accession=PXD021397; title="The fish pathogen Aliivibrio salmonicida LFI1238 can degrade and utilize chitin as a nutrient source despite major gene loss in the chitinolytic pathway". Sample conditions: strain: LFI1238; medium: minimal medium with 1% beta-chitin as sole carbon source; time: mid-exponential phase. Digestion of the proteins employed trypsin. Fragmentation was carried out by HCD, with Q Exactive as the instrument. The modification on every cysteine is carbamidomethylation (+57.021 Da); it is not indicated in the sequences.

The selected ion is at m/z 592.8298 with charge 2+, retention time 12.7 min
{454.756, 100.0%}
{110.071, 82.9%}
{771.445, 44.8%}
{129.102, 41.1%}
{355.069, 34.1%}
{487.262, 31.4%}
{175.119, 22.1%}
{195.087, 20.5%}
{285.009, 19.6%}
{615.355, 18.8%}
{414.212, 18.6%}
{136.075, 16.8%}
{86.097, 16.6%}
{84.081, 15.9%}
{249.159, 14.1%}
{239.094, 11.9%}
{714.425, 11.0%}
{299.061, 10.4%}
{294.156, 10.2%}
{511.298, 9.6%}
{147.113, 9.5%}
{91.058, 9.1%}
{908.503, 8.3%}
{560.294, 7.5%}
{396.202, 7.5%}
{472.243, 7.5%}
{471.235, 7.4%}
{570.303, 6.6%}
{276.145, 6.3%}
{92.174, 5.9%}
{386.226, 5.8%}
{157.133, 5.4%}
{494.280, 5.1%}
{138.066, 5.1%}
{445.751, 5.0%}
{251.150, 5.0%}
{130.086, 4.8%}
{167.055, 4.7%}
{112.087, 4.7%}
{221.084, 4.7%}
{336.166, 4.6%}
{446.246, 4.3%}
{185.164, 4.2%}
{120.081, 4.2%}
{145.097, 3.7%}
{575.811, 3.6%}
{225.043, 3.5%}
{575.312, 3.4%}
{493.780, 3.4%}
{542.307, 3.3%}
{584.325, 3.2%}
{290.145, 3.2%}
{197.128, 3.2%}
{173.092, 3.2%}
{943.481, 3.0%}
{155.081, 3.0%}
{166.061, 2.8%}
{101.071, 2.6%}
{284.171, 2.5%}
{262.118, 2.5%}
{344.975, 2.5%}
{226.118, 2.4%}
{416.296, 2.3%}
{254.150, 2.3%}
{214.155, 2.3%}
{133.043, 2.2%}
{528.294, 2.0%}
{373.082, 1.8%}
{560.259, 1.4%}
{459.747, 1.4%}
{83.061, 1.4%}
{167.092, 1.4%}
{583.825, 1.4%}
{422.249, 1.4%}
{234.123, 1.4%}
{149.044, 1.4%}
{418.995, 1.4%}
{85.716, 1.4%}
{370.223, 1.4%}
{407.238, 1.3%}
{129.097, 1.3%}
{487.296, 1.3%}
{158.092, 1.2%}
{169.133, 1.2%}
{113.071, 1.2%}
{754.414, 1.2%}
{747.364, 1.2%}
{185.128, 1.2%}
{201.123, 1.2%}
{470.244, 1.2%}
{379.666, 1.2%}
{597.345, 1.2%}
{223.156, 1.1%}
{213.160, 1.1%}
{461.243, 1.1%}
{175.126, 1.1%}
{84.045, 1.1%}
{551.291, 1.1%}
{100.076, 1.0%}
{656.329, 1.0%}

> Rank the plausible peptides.
YLHGVKPGASR
Certainty: almost certain, 99%

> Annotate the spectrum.
175.119: y1 +R
487.262: y5
615.355: y6 +K
714.425: y7 +V
771.445: y8 +G
386.226: y8(2+)
908.503: y9 +H
454.756: y9(2+)
511.298: y10(2+) +L
414.212: b3 +YLH
471.235: b4 +G
570.303: b5 +V
158.092: y1-NH3
597.345: y6-H2O
754.414: y8-NH3
445.751: y9-H2O(2+)
446.246: y9-NH3(2+)
396.202: b3-H2O
249.159: a2
542.307: a5
583.825: p-H2O(2+)
155.081: PG internal
167.092: HG-CO internal
195.087: HG internal
223.156: LH-CO internal
226.118: PGA internal
251.150: LH internal
294.156: HGV internal
407.238: LHGV internal
422.249: HGVK internal
84.081: immonium K-NH3
86.097: immonium L/I
110.071: immonium H
112.087: immonium R-NH3
136.075: immonium Y

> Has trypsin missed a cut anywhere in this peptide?
No, none.

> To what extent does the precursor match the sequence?
From the calculated m/z, 592.8304, an error of -1.0 ppm follows.

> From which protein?
RNA chaperone ProQ (proQ, B6ELC5), residues 70 to 80.

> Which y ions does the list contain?
y1, y5, y6, y7, y8, y9 and y10.